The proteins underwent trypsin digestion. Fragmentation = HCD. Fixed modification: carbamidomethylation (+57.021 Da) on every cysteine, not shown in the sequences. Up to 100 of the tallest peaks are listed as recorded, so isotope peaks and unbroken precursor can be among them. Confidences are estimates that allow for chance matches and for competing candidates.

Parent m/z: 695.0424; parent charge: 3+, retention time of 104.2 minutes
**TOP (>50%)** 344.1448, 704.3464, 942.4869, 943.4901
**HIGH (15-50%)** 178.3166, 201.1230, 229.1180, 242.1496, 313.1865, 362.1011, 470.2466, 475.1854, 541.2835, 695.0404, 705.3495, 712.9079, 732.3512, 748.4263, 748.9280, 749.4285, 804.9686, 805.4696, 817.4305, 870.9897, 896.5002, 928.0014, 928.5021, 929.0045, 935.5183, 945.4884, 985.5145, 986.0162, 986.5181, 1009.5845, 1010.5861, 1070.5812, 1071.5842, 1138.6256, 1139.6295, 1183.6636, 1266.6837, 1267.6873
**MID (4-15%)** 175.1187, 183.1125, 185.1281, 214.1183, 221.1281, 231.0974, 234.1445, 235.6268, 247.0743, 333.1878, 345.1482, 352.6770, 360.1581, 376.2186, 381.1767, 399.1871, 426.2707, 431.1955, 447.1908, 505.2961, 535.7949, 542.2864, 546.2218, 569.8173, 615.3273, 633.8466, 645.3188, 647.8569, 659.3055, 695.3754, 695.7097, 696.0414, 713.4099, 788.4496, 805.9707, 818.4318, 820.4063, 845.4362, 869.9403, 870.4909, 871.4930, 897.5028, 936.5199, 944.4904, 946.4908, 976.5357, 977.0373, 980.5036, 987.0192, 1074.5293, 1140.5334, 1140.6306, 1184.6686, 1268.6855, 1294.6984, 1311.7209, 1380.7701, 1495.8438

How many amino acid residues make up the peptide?
20 residues long.

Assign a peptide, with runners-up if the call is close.
1) IDDMIALQIKPLSGPDAASK [99%]

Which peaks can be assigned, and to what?
- y10+, 942.4869
- b3+, 344.1448
- y10+ M+1, 943.4901
- y19++ M+1, 986.0162
- y11+, 1070.5812
- y19++, 985.5145
- y18++, 928.0014
- y18++ M+1, 928.5021
- y16++, 804.9686
- y19++ M+2, 986.5181
- y16++ M+1, 805.4696
- internal ALQ, 313.1865
- b2+, 229.1180
- y18++ M+2, 929.0045
- y11+ M+1, 1071.5842
- precursor+++, 695.0404
- b4+, 475.1854
- a2+, 201.1230
- y8+, 732.3512
- y14++, 712.9079
- internal DDM, 362.1011
- internal LQ, 242.1496
- y17++ M+1, 870.9897
- y12+, 1183.6636
- internal DM, 247.0743
- precursor+++ M+1, 695.3754
- precursor+++ M+2, 695.7097
- y12+ M+1, 1184.6686
- internal IALQ, 426.2707
- y4+, 376.2186
- y10+ M+2, 944.4904
- y2+, 234.1445
- y7+, 645.3188
- y17++, 870.4909
- y13+, 1311.7209
- y16++ M+2, 805.9707
- y19++ M+3, 987.0192
- b6+, 659.3055
- internal IA, 185.1281
- precursor+++ M+3, 696.0414
- internal DMIA, 431.1955
- y13-NH3++, 647.8569
- b3+ M+1, 345.1482
- internal DMI, 360.1581
- a4+, 447.1908
- y9+, 845.4362
- y14++ M+1, 713.4099
- y13-NH3+, 1294.6984
- y11++, 535.7949
- y17++ M+2, 871.4930

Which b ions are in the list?
b2, b3, b4 and b6.

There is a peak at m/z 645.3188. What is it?
m/z 645.3188, ion y7+, the last 7 residues (GPDAASK), charge 1+.

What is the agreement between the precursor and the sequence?
Against the calculated m/z of 695.0416, the error is +1.1 ppm.